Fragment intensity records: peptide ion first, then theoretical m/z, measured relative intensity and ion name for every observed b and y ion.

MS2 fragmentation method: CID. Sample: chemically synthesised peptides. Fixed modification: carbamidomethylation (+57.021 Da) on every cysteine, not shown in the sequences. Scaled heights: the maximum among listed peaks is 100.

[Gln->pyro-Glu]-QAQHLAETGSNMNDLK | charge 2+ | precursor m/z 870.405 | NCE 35
1179.53 = 100 [y11]
448.19 = 55 [b4]
561.28 = 55 [b5]
979.45 = 54 [y9]
761.36 = 50 [b7]
1108.49 = 45 [y10]
632.32 = 42 [b6]
1480.61 = 34 [b14]
1292.62 = 30 [y12]
878.40 = 19 [y8]
715.34 = 17 [y13++]
1593.70 = 11 [b15]
734.35 = 10 [y6]
821.38 = 10 [y7]
1251.54 = 10 [b12]
1120.50 = 9 [b11]
260.20 = 7 [y2]
489.27 = 7 [y4]
862.41 = 7 [b8]
620.31 = 6 [y5]
919.43 = 6 [b9]
1006.46 = 5 [b10]
1365.59 = 5 [b13]
375.22 = 4 [y3]
626.27 = 4 [b12++]
740.81 = 4 [b14++]
554.75 = 2 [y10++]
797.35 = 2 [b15++]
1429.67 = 2 [y13]
311.14 = 1 [b3]
431.71 = 1 [b8++]
490.23 = 1 [y9++]
560.75 = 1 [b11++]
646.81 = 1 [y12++]
779.37 = 1 [y14++]
814.89 = 1 [y15++]

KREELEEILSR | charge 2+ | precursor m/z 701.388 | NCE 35
637.34 = 100 [y10++]
488.32 = 72 [y4]
914.46 = 69 [b7]
1117.57 = 67 [y9]
859.49 = 61 [y7]
617.36 = 56 [y5]
785.42 = 42 [b6]
543.29 = 33 [b4]
988.53 = 29 [y8]
656.37 = 26 [b5]
1027.54 = 24 [b8]
1140.63 = 24 [b9]
514.27 = 18 [b8++]
746.40 = 17 [y6]
1227.66 = 17 [b10]
285.20 = 14 [b2]
414.25 = 10 [b3]
614.33 = 10 [b10++]
375.24 = 8 [y3]
457.73 = 7 [b7++]
262.15 = 5 [y2]
570.82 = 5 [b9++]
1273.67 = 3 [y10]
393.21 = 2 [b6++]
494.77 = 2 [y8++]
559.29 = 2 [y9++]
309.18 = 1 [y5++]
328.69 = 1 [b5++]
430.25 = 1 [y7++]

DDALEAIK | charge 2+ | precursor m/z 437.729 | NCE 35
644.40 = 100 [y6]
573.36 = 58 [y5]
231.06 = 50 [b2]
460.28 = 49 [y4]
302.10 = 29 [b3]
415.18 = 20 [b4]
728.35 = 20 [b7]
147.11 = 13 [y1]
331.23 = 13 [y3]
615.26 = 8 [b6]
260.20 = 6 [y2]
544.22 = 5 [b5]
322.70 = 3 [y6++]
380.22 = 3 [y7++]

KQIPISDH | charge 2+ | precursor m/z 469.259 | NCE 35
568.27 = 100 [y5]
370.24 = 40 [b3]
681.36 = 33 [y6]
809.42 = 24 [y7]
782.44 = 23 [b7]
156.08 = 14 [y1]
358.14 = 12 [y3]
580.38 = 7 [b5]
257.16 = 6 [b2]
667.41 = 4 [b6]
271.10 = 3 [y2]
284.64 = 3 [y5++]
405.21 = 3 [y7++]
334.21 = 2 [b6++]
391.72 = 2 [b7++]
341.18 = 1 [y6++]

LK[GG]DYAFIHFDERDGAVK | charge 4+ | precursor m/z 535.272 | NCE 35
387.71 = 100 [y7++]
682.84 = 40 [b10++]
587.29 = 21 [y10++]
664.66 = 14 [b16+++]
594.95 = 12 [y15+++]
643.83 = 11 [y11++]
675.67 = 11 [y16+++]
717.36 = 7 [y12++]
391.86 = 5 [y10+++]
518.76 = 5 [y9++]
588.95 = 5 [b13+++]
631.64 = 5 [b15+++]
852.43 = 5 [b6]
478.58 = 4 [y12+++]
551.79 = 4 [b8++]
556.61 = 4 [y14+++]
705.36 = 4 [b5]
323.19 = 3 [y6++]
356.23 = 3 [b2]
471.26 = 3 [b3]
752.88 = 3 [y13++]
965.51 = 3 [b7]
374.24 = 2 [y4]
429.55 = 2 [y11+++]
946.95 = 2 [b15++]
502.26 = 1 [y13+++]
634.32 = 1 [b4]
645.37 = 1 [y6]
747.36 = 1 [b11++]
834.41 = 1 [y14++]

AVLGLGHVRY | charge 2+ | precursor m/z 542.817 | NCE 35
457.76 = 100 [y8++]
631.33 = 48 [y5]
452.28 = 33 [b9++]
801.44 = 29 [y7]
401.22 = 25 [y7++]
574.31 = 15 [y4]
914.52 = 15 [y8]
338.18 = 12 [y2]
437.25 = 12 [y3]
744.42 = 11 [y6]
341.22 = 10 [b4]
507.30 = 10 [y9++]
454.30 = 9 [b5]
747.45 = 9 [b8]
648.38 = 7 [b7]
171.11 = 6 [b2]
511.32 = 6 [b6]
284.20 = 5 [b3]
372.71 = 3 [y6++]
316.17 = 2 [y5++]